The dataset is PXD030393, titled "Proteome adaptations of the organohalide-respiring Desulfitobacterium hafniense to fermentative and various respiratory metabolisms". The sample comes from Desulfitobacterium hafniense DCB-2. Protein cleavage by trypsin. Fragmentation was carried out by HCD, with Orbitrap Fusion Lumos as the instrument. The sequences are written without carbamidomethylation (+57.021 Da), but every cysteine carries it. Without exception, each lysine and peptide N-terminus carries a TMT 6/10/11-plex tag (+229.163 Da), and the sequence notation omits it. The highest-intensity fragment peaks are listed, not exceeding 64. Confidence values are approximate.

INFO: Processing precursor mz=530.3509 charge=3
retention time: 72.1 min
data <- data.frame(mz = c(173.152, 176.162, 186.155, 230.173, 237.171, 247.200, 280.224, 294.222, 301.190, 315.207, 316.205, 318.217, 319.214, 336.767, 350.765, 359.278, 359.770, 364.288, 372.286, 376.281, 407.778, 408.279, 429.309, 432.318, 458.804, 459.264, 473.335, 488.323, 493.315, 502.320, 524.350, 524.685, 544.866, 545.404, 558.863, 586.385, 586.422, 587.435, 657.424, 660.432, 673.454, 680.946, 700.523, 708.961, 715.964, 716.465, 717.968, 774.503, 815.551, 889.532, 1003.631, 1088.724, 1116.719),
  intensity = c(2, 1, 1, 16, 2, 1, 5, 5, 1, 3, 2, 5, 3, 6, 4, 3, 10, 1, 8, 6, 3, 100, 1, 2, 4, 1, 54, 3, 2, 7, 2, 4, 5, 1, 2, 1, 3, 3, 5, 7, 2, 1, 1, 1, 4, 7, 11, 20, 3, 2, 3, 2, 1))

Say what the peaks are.
230.173 [cleaved tag], 237.171 [y2++], 294.222 [b1++], 350.765 [b2++], 376.281 [y1], 408.279 [b3++], 458.804 [b4++], 473.335 [y2], 493.315 [b5-H2O++], 502.320 [b5++], 524.350 [precursor-H2O+++], 558.863 [b6++], 586.422 [y3], 587.435 [b1], 673.454 [y4], 700.523 [b2], 774.503 [y5], 815.551 [b3], 889.532 [y6], 1003.631 [b5], 1088.724 [a6], 1116.719 [b6]

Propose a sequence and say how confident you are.
KLN[Deamidated]TSIPK
Probability correct: 99%
Next best: none in contention

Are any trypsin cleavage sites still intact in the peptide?
1; cleavage was missed after K1.

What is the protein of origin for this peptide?
L-lactate permease (Dhaf_3391, B8G2Q9), residues 612 to 619.

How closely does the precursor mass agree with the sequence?
The m/z should be 530.3462 in theory, so the error is +8.8 ppm.

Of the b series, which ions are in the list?
b1, b2, b3, b4, b5 and b6.